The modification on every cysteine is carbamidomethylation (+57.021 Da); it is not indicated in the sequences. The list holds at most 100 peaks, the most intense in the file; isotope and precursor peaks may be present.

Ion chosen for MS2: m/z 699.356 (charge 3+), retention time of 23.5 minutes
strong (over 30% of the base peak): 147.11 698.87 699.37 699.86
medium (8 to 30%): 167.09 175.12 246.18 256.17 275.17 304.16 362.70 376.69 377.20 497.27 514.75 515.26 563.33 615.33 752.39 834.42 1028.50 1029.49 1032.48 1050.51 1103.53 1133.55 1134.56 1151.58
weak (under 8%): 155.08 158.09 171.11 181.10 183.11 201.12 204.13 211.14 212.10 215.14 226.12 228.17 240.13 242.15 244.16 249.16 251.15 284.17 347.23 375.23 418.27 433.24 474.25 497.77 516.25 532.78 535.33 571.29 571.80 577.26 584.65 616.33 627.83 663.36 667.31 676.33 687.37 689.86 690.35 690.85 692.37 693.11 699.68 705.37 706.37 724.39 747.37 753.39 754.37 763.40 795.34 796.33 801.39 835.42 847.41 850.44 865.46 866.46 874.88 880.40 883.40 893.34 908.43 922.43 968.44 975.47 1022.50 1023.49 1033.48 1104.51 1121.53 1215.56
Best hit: MREVVHIQAGQCGNQIGAK, 0.99
Modified residues: only the fixed ones | Chemical formula: C86H146N30O27S2 | Calculated monoisotopic mass: 2095.0415 Da | Share of listed intensity explained: 25% | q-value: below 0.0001 | Taxon: Phaeodactylum tricornutum | Order not fixed by the main ion series: M1-V5, G13-I16, G17-A18
Marked peaks: y1 = 147.11 | b6 = 752.39 | b6(2+) = 376.69 | b5 = 615.33 | y3 = 275.17 | b8(2+) = 497.27 | y11 = 1103.53 | b6(2+) isotope = 377.20 | y10 = 1032.48 | b8(2+) isotope = 497.77 | b7(2+) = 433.24 | y7 = 687.37 | y8 = 847.41 | y2-NH3 = 201.12 | b7 = 865.46 | b7 isotope = 866.46 | b5 isotope = 616.33 | b6 isotope = 753.39 | y10 isotope = 1033.48 | b9(2+) = 532.78 | a6 = 724.39 | y9 = 975.47 | int. IGA = 242.15

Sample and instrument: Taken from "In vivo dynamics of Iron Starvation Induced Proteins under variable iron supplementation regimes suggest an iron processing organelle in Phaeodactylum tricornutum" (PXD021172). The material is from Phaeodactylum tricornutum. Sample details: material: cells. Protease: trypsin. For these measurements the instrument was Q Exactive Plus.